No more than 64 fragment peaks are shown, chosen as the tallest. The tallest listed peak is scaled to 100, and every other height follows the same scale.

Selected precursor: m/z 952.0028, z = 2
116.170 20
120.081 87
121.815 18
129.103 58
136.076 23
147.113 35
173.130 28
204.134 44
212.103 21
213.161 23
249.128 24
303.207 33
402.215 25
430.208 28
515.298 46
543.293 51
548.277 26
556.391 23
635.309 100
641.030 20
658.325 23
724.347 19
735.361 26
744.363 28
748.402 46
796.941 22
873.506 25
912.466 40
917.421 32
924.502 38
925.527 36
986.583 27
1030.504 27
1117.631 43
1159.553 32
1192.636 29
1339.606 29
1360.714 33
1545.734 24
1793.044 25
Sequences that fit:
1. KN[Ammonia-loss]GFINEMLEINTLVGK (0.70)
Measured neutral mass: 1901.991 Da
Assignments: 120.081 is imm(F); 129.103 is y1-18; 147.113 is y1; 204.134 is y2; 213.161 is internal LV; 303.207 is y3; 402.215 is a4; 430.208 is b4; 515.298 is a5; 543.293 is b5; 735.361 is b13-18^2+; 744.363 is b13^2+; 873.506 is y8; 917.421 is b8; 986.583 is y9; 1030.504 is b9; 1117.631 is y10; 1159.553 is b10; 1360.714 is y12

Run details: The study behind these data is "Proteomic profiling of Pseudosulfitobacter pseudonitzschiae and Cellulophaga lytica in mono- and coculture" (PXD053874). The study's record names Cellulophaga lytica and Pseudosulfitobacter pseudonitzschiae. The sample: material: cells from agar colonies; medium: RMAR agar (1.2% agar). Proteolysis: trypsin. Setup: Orbitrap Exploris 480, HCD.